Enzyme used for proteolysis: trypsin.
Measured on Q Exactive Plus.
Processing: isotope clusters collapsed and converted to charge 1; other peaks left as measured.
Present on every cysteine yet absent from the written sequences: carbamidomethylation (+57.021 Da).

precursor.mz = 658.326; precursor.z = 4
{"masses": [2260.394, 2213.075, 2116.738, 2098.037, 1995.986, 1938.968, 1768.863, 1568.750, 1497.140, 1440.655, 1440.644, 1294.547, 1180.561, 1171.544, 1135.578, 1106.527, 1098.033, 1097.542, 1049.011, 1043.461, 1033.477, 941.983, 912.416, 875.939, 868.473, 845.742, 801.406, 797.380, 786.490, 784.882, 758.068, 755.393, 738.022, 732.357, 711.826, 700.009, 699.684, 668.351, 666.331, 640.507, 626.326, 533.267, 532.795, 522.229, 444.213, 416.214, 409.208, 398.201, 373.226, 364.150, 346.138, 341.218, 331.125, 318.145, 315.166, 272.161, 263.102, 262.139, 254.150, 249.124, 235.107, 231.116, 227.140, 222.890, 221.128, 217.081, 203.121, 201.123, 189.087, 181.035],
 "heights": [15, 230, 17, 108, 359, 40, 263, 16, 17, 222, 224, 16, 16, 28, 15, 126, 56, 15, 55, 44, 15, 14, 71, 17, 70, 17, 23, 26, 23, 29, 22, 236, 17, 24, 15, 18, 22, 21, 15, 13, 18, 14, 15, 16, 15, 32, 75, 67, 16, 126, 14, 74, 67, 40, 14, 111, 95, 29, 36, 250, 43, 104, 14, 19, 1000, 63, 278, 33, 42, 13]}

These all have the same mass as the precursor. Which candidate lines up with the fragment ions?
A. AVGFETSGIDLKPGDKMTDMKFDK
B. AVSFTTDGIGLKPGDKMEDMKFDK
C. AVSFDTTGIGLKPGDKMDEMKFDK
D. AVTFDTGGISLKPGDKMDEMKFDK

D
Matched b and y fragment ions: 5 for A, 10 for B, 11 for C and 19 for D.

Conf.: 0.99
Fragment matches:
* 262.14 = y2
* 409.21 = y3
* 668.35 = y5
* 797.38 = y6
* 912.42 = y7
* 1043.46 = y8
* 522.23 = y8²⁺
* 1171.54 = y9
* 1440.64 = y12
* 1568.75 = y13
* 784.88 = y13²⁺
* 1768.86 = y15
* 1938.97 = y17
* 1995.99 = y18
* 1049.01 = y19²⁺
* 699.68 = y19³⁺
* 1106.53 = y20²⁺
* 738.02 = y20³⁺
* 272.16 = b3
* 711.83 = y12-H2O²⁺
* 875.94 = y15-H2O²⁺
* 1097.54 = y20-H2O²⁺
* 1098.03 = y20-NH3²⁺
* 254.15 = b3-H2O
* 315.17 = internal GGIS
* 331.13 = internal DTGG
* 346.14 = internal TFD-H2O
* 364.15 = internal TFD
* 398.20 = internal KPGD